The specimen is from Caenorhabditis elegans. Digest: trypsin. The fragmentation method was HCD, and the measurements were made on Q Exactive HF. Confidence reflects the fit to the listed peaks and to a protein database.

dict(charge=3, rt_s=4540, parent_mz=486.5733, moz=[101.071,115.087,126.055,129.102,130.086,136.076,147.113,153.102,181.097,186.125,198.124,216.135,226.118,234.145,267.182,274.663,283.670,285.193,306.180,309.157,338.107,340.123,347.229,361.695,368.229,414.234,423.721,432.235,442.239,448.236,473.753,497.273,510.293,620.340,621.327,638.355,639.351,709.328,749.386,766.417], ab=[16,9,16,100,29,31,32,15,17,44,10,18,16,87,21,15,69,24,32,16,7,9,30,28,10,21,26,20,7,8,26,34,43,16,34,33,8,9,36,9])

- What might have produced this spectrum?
  GKVET(ph)PQQYLSK
Confidence: confident, 99%

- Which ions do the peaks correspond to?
  101.071 Q immonium | 129.102 y1-H2O | 130.086 y1-NH3 | 136.076 Y immonium | 147.113 y1 | 186.125 b2 | 198.124 internal PQ-CO | 216.135 y2-H2O | 226.118 internal PQ | 234.145 y2 | 267.182 b3-H2O | 285.193 b3 | 347.229 y3 | 361.695 b7-H3PO4²⁺ | 414.234 b4 | 423.721 y7-NH3²⁺ | 432.235 y7²⁺ | 473.753 y8-H3PO4²⁺ | 497.273 b5-H3PO4 | 510.293 y4 | 620.340 y5-H2O | 621.327 y5-NH3 | 638.355 y5 | 749.386 y6-NH3 | 766.417 y6

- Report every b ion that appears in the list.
  b2, b3 and b4.

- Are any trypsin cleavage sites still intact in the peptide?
  The number of missed sites is 1: after K2.

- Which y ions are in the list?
  y1, y2, y3, y4, y5, y6 and y7.